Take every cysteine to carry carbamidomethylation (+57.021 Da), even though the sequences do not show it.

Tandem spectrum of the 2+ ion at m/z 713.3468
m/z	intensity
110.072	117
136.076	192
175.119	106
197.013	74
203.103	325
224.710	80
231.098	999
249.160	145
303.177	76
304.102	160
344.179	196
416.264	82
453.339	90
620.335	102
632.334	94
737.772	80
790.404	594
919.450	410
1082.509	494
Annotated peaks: {"y1 +R": 175.12, "y2 +Q": 303.18, "y3 +I": 416.26, "y5 +SE": 632.33, "y7 +GT": 790.40, "y8 +E": 919.45, "y9 +Y": 1082.51, "b2 +TE": 231.10, "b3 +I": 344.18, "a2": 203.10, "Imm-Y": 136.08}
Candidate: TEIYEGTSEIQR, firm
Modified residues: none
Error: +0.5 ppm
Share of listed intensity explained: 81%
Bond coverage: 8 of 11
Source protein: Short-chain specific acyl-CoA dehydrogenase, mitochondrial (ACADS, P16219)
Protein's organism: Homo sapiens
Termini: one end was not made by the enzyme

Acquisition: The origin of the sample is Homo sapiens. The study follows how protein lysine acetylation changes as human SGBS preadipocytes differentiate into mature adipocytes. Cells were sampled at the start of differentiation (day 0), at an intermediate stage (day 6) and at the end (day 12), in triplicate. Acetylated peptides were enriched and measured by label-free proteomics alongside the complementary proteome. Sample details: strain: SGBS; material: differentiating adipocytes (cells); treatment: adipogenic differentiation; extract: acetyl-lysine immunoaffinity enriched peptides. Protease for the digest: trypsin. Mass spectrometer: Q Exactive HF.